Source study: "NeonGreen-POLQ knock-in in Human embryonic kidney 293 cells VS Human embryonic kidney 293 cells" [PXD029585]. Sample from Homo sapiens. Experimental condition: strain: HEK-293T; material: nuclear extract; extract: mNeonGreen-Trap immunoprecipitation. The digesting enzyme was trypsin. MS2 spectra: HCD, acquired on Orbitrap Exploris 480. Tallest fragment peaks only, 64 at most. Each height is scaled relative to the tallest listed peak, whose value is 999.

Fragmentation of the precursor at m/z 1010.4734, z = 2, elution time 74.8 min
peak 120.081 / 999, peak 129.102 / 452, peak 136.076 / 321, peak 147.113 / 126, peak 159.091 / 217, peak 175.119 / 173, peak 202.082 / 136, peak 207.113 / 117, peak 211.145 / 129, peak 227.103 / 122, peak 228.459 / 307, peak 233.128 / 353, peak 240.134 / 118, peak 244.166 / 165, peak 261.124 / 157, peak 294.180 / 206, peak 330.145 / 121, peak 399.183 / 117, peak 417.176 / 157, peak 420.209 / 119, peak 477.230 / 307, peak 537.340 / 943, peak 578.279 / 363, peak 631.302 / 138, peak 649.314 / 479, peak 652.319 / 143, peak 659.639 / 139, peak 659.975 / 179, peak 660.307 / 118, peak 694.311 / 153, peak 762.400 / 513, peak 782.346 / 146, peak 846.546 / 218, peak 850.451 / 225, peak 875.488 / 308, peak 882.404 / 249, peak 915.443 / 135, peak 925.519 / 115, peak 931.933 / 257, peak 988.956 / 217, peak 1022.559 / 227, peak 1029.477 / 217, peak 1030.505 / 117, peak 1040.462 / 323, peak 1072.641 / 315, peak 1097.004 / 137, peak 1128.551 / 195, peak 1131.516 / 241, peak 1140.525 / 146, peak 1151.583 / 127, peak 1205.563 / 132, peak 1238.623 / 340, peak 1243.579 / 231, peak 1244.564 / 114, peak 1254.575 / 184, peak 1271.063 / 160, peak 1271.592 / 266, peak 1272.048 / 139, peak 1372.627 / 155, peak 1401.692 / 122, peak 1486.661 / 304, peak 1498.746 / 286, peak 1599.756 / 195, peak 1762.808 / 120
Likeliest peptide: KEYLNEDVNGFMEYLR
Match probability: 0.99
Mods: none; Chemical formula: C90H134N22O29S; Mass error: -4.2 ppm; Intensity explained: 22%; Cleavages seen: 9 of 15; From protein: Zinc finger CCHC domain-containing protein 9 (ZCCHC9, Q8N567); Protein's organism: Homo sapiens; Observed mass: 2018.932 Da
Ions assigned: 120.081 Imm-F, 136.076 Imm-Y, 175.119 y1, 240.134 b2-18, 631.302 b5-17, 915.443 y7, 1029.477 y8, 1128.551 y9, 1243.579 y10, 1372.627 y11, 1486.661 y12, 1599.756 y13, 1762.808 y14